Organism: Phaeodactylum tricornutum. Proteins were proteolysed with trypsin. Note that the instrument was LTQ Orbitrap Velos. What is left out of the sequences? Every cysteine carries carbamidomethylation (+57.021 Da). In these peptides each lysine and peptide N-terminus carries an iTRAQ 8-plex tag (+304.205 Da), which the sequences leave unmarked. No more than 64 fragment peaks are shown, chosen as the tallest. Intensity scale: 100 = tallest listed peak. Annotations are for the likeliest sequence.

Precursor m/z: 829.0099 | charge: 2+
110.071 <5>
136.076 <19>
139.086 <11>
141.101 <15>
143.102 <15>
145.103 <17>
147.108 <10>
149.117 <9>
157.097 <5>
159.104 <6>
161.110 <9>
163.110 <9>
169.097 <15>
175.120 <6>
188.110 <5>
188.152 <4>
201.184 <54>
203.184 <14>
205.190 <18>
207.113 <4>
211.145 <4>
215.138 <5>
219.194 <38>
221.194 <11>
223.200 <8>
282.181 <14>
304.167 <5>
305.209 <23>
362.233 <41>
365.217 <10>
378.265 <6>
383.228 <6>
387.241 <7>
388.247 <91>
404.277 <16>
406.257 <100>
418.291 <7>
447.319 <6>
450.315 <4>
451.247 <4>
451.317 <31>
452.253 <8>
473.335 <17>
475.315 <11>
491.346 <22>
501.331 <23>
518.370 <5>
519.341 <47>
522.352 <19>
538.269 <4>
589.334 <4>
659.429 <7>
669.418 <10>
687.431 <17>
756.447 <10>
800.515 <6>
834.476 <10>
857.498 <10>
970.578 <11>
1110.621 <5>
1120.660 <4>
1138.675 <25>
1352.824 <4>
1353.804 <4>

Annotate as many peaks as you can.
ion	m/z
y1	451.317
y2	522.352
y3	669.418
y4	756.447
y5	857.498
y6	970.578
y8	1138.675
b1	406.257
b2	519.341
b4	687.431
b5	800.515
y8-H2O	1120.660
b2-H2O	501.331
a1	378.265
a2	491.346
int(IPA)	282.181
int(PALT)	383.228
cleaved tag	305.209

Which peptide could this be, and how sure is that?
TIPALTSFAK (very high, 99%)

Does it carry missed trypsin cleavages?
It has none.

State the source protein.
Thioredoxin domain-containing protein (PHATRDRAFT_14990, B7G7A0), residues 235 to 244.